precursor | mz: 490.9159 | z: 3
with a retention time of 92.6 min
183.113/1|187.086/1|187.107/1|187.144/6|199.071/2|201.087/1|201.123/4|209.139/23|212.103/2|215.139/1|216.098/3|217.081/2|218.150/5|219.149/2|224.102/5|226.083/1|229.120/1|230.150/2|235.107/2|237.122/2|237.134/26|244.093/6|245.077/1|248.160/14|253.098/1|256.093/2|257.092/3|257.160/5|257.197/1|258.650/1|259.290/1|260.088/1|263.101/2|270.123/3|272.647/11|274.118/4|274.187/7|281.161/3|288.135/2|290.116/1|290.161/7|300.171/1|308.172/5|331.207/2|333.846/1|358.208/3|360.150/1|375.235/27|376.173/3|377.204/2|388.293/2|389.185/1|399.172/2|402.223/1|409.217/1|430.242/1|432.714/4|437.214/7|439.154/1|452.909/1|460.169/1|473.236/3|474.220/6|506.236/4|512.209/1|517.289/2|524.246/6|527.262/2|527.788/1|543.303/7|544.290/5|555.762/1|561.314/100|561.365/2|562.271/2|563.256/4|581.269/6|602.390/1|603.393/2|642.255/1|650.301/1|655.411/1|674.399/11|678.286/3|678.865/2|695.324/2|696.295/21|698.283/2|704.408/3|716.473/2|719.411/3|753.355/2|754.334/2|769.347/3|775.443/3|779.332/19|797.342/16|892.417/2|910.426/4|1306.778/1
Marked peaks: 274.187 (y2 +VR), 375.235 (y3 +T), 561.314 (y4 +W), 281.161 (y4^2+), 674.399 (y5 +I), 775.443 (y6 +T), 237.134 (b2 +HV), 308.172 (b3 +A), 437.214 (b4 +E), 524.246 (b5 +S), 581.269 (b6 +G), 696.295 (b7 +D), 797.342 (b8 +T), 399.172 (b8^2+), 910.426 (b9 +I), 257.160 (y2-17), 358.208 (y3-17), 543.303 (y4-18), 544.290 (y4-17), 272.647 (y4-17^2+), 290.161 (b3-18), 506.236 (b5-18), 563.256 (b6-18), 678.286 (b7-18), 779.332 (b8-18), 892.417 (b9-18), 209.139 (a2), 409.217 (a4), 769.347 (a8), 183.113 (TV-18 internal), 187.144 (TI-28 internal), 199.071 (ES-18 internal), 201.087 (AE internal), 201.123 (TV internal), 215.139 (TI internal), 217.081 (ES internal), 260.088 (SGD internal), 270.123 (WT-18 internal), 288.135 (WT internal), 300.171 (IW internal)
Rank 1: HVAESGDTIWTVR
Assignment confidence: 99%
Mods: none; Calculated monoisotopic mass: 1469.7263 Da; Mass error: -0.3 ppm; Backbone bonds with an ion: 10 of 12; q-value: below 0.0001; From protein: Sulfite reductase, dissimilatory-type, beta subunit (dsrB-1, Q8KE39); Residues: 46-58; Stretches of unproven order: H1-V2, V12-R13

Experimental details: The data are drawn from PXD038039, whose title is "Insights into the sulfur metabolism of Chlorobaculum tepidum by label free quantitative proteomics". Material from Chlorobaculum tepidum TLS was analysed. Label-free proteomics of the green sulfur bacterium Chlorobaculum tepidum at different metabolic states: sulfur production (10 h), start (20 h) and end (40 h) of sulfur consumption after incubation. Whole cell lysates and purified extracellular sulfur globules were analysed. Sample details: material: whole cell lysate; time: 20 hours post incubation. Enzyme: trypsin. Fragmentation was done with HCD.